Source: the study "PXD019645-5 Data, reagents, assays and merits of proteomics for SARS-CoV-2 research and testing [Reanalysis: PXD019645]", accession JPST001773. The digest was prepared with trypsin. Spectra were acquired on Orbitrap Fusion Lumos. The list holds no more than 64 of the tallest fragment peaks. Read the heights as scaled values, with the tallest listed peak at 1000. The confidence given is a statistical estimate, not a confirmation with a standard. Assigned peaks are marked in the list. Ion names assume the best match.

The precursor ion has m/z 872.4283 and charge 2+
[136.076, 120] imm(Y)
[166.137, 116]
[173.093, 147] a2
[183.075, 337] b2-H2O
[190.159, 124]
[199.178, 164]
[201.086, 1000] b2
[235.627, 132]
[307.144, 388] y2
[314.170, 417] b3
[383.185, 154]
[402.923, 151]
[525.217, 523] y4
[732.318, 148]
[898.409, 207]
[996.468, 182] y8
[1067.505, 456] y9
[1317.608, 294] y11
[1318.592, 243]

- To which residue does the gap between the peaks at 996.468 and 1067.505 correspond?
  The peaks are 71.037 apart, matching alanine (A) with residue mass 71.037.

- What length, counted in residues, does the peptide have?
  Length: 15 residues.

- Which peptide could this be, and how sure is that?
  EALISYAVMQISMC[+57.0215]K
Match confidence: 0.99

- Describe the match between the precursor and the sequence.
  Calculated m/z 872.4275 implies an error of +0.9 ppm.